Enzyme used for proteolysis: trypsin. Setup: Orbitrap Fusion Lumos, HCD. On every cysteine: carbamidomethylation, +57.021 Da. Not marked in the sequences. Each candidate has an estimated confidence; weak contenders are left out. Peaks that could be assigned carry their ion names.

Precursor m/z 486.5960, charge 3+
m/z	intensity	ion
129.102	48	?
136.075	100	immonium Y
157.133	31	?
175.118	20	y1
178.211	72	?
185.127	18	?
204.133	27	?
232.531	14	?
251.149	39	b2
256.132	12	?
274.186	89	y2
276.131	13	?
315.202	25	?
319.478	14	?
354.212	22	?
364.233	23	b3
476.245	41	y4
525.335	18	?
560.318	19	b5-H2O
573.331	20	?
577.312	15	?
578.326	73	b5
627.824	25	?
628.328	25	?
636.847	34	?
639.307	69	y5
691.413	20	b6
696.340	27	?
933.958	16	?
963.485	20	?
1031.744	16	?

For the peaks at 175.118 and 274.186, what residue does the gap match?
The gap equals 99.068 and corresponds to valine (V), which has a residue mass of 99.068.

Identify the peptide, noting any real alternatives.
#1 LHLVDLQYSDVR - 0.99

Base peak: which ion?
You are looking at immonium Y at m/z 136.075, which corresponds to the immonium ion of tyrosine.

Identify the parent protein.
Pup deamidase/depupylase (dop, A0QZ49), residues 384 to 395.

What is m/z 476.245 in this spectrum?
Ion y4 is the peak at m/z 476.245: the last 4 residues (SDVR), charge 1+.